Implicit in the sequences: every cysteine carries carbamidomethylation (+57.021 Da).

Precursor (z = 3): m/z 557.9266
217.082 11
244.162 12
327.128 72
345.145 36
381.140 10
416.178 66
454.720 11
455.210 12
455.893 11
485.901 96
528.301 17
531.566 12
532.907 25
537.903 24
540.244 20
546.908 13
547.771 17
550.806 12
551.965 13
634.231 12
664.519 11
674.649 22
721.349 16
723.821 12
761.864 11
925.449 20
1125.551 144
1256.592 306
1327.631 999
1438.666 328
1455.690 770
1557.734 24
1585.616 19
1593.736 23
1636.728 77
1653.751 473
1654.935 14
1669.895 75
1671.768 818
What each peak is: {"y4": 528.301, "y8": 1125.551, "y9": 1256.592, "y10": 1327.631, "y11": 1455.690, "y11+++": 485.901, "b2": 217.082, "b3": 345.145, "b4": 416.178, "y11-NH3": 1438.666, "b3-H2O": 327.128, "p": 1671.768}
Assignment: DTQAMK[Lactyl]EMHFHPK, 70%
Neutral mass: 1670.758 Da

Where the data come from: The biological material was derived from Mus musculus. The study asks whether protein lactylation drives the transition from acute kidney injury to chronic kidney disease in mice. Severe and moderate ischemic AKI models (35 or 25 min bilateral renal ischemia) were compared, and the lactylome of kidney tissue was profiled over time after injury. Peptides were produced with trypsin as the protease. Instrument for these spectra: timsTOF Pro. The peak lists were processed by MaxQuant, which moves fragments of known charge to their 1+ m/z.